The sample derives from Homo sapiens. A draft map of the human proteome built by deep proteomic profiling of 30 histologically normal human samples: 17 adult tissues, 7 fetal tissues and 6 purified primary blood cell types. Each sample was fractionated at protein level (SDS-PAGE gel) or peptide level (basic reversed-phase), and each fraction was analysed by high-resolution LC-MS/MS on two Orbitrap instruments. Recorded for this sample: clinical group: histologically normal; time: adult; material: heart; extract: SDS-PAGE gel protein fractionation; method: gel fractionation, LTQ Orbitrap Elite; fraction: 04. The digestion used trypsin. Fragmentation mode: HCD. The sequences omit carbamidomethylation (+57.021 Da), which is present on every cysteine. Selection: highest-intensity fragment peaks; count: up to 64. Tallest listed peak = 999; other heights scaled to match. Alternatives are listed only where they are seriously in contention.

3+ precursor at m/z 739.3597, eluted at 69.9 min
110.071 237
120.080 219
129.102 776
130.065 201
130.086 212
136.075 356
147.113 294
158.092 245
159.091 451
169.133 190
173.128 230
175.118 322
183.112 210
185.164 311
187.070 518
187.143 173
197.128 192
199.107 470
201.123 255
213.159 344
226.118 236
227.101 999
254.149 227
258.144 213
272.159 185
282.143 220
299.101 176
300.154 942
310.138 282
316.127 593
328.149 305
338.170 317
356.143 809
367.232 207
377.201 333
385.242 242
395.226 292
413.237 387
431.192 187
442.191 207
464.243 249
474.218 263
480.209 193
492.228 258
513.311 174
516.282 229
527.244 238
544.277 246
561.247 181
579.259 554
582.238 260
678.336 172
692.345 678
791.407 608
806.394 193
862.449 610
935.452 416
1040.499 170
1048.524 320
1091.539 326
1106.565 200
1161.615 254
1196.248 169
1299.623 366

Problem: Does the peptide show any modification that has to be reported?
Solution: No, nothing to report.

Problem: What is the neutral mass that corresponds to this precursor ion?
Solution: 2215.057 Da, where the mass equals 3 times (m/z − 1.00728).

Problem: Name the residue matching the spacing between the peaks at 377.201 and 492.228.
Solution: A gap of 115.027 fits aspartate (D), residue mass 115.027.

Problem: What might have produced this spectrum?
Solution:
1. EGILMPEEPETQAVLSDTEK (confident, 99%)

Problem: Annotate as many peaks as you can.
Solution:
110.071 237 ?
120.080 219 ?
129.102 776 y_1-H2O
130.065 201 ?
130.086 212 y_1-NH3
136.075 356 ?
147.113 294 y_1
158.092 245 ?
159.091 451 ?
169.133 190 ?
173.128 230 ?
175.118 322 ?
183.112 210 ?
185.164 311 ?
187.070 518 b_2
187.143 173 ?
197.128 192 ?
199.107 470 ?
201.123 255 ?
213.159 344 ?
226.118 236 ?
227.101 999 ?
254.149 227 ?
258.144 213 y_2-H2O
272.159 185 a_3
282.143 220 b_3-H2O
299.101 176 ?
300.154 942 b_3
310.138 282 int. PET-H2O
316.127 593 ?
328.149 305 int. PET
338.170 317 ?
356.143 809 int. PEE
367.232 207 ?
377.201 333 y_3
385.242 242 a_4
395.226 292 b_4-H2O
413.237 387 b_4
431.192 187 ?
442.191 207 ?
464.243 249 ?
474.218 263 y_4-H2O
480.209 193 ?
492.228 258 y_4
513.311 174 ?
516.282 229 a_5
527.244 238 int. PETQA
544.277 246 b_5
561.247 181 y_5-H2O
579.259 554 y_5
582.238 260 int. PEEPE
678.336 172 ?
692.345 678 y_6
791.407 608 y_7
806.394 193 ?
862.449 610 y_8
935.452 416 ?
1040.499 170 ?
1048.524 320 ?
1091.539 326 ?
1106.565 200 ?
1161.615 254 ?
1196.248 169 ?
1299.623 366 ?

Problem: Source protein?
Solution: Titin (TTN, Q8WZ42), residues 3847 to 3866.